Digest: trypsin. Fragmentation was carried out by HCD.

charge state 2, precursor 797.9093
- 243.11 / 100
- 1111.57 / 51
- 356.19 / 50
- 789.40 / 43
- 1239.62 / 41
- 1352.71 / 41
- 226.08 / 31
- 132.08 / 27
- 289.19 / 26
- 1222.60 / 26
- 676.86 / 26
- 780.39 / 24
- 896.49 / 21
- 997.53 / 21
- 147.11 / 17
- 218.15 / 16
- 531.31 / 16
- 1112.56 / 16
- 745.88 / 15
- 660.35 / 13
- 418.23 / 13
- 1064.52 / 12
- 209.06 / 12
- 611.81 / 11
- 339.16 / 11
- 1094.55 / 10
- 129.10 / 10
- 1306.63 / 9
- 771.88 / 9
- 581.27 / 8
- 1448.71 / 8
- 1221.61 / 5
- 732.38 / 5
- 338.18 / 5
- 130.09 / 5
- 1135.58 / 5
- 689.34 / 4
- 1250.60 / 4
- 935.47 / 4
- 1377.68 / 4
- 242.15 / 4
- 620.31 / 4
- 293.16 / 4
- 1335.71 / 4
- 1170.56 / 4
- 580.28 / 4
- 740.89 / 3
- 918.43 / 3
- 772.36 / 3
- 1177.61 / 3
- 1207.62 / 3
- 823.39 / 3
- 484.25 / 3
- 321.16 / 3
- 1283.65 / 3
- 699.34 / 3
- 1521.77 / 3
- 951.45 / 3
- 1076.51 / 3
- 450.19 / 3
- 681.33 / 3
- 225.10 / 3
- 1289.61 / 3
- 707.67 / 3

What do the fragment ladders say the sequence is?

The 2+ precursor at m/z 797.9093 corresponds to a neutral mass of 1593.804 Da.

From the C-terminus, the y series, with water plus one proton (19.018) as its origin:
y1 147.11: +128.09 = K
y2 218.15: +71.04 = A
y3 289.19: +71.04 = A
y4 418.23: +129.04 = E
y5 531.31: +113.08 = L/I
y6 660.35: +129.04 = E
y8 896.49: +236.14 = tentatively H + V, order unknown
y9 997.53: +101.04 = T
y10 1111.57: +114.04 = N
y11 1239.62: +128.05 = Q
y12 1352.71: +113.09 = L/I
From the last y ion up to MH+: 242.10 = tentatively N + Q, order unknown

b series, reading in from the N-terminus, initial value a proton (1.007):
b2 243.11: +242.10 = tentatively N + Q, order unknown
b3 356.19: +113.08 = L/I
b4 484.25: +128.06 = Q
b6 699.34: +215.09 = tentatively N + T, or Q + S, order unknown
b8 935.47: +236.13 = tentatively H + V, order unknown
b9 1064.52: +129.05 = E
b11 1306.63: +242.11 = tentatively E + L/I, or N + Q, order unknown
b12 1377.68: +71.05 = A
b13 1448.71: +71.03 = A
From the last b ion to the whole peptide (MH+, less water): 128.09 = K

Partial sequence: <242.10>LQNT<236.13>ELEAAK. L is written for L/I.

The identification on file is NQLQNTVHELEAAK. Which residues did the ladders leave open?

242.10 Da is NQ, whose residues add up to 242.102.
236.13 Da is VH, whose residues add up to 236.127.
Calculated mass 1593.811 Da; observed 1593.804 Da.

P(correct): 0.99
Fragment ions: 129.10 is y1-H2O, 130.09 is y1-NH3, 147.11 is y1, 218.15 is y2, 225.10 is b2-H2O, 226.08 is b2-NH3, 242.15 is int. QL, 243.11 is b2, 289.19 is y3, 338.18 is b3-H2O, 339.16 is b3-NH3, 356.19 is b3, 418.23 is y4, 484.25 is b4, 531.31 is y5, 580.28 is b5-H2O, 581.27 is b5-NH3, 611.81 is y11-NH3++, 620.31 is y11++, 660.35 is y6, 676.86 is y12++, 681.33 is b6-H2O, 689.34 is b12++, 699.34 is b6, 732.38 is y13-NH3++, 740.89 is y13++, 780.39 is b7-H2O, 789.40 is precursor-NH3++, 896.49 is y8, 918.43 is b8-NH3, 935.47 is b8, 997.53 is y9, 1064.52 is b9, 1094.55 is y10-NH3, 1111.57 is y10, 1221.61 is y11-H2O, 1222.60 is y11-NH3, 1239.62 is y11, 1289.61 is b11-NH3, 1306.63 is b11, 1352.71 is y12, 1377.68 is b12, 1448.71 is b13